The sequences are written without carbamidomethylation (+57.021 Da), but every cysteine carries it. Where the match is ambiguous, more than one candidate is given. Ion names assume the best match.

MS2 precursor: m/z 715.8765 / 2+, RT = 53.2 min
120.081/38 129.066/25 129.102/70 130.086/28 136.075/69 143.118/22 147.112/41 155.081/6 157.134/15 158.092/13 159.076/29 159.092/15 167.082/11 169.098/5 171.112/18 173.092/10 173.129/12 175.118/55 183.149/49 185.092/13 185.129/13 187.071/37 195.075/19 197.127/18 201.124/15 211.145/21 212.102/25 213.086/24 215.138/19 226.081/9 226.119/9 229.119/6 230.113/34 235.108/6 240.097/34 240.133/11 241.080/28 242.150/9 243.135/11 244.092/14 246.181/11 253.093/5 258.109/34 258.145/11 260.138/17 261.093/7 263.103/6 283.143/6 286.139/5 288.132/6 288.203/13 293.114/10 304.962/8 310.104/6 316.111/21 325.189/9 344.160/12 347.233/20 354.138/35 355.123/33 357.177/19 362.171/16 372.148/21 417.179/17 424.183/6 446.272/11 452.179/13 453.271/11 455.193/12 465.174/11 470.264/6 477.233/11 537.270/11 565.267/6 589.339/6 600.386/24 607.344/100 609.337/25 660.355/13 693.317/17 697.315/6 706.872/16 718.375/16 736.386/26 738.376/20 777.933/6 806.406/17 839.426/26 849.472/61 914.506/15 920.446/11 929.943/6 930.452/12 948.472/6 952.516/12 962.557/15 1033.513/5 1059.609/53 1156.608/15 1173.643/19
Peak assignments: {"129.102": "y(1)-H2O", "130.086": "y(1)-NH3", "136.075": "immonium Y", "147.112": "y(1)", "173.129": "int TV-CO", "183.149": "int PI-CO", "201.124": "int TV", "211.145": "int PI", "212.102": "int NP", "215.138": "int LE-CO", "226.081": "int EN-H2O", "230.113": "a(2)", "240.097": "b(2)-H2O", "241.080": "b(2)-NH3", "243.135": "int LE", "244.092": "int EN", "246.181": "y(2)", "258.109": "b(2)", "325.189": "int NPI", "344.160": "a(3)", "347.233": "y(3)", "354.138": "b(3)-H2O", "355.123": "b(3)-NH3", "362.171": "int PYT", "372.148": "b(3)", "452.179": "b(4)-NH3", "453.271": "int PILE", "565.267": "b(5)-NH3", "589.339": "y(5)-H2O", "607.344": "y(5)", "706.872": "precursor-H2O^2+", "718.375": "y(6)-H2O", "736.386": "y(6)", "806.406": "b(7)-H2O", "849.472": "y(7)", "962.557": "y(8)", "1059.609": "y(9)", "1173.643": "y(10)"}
Rank 1: QENPILEPYTVK
Probability: 0.99
Modifications: none
Formula: C65H103N15O21
Bonds covered: 9 of 11
Species: Mus musculus
Neutral mass: 1429.738 Da
Residues the ladder does not order: Q1-E2, P8-Y9

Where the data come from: Sample source (organism): Mus musculus. Sample conditions: material: male germ cells; time: round spermatids; fraction: fraction 1. Proteins were digested with trypsin. Fragmentation was carried out by HCD, with Q Exactive HF as the instrument.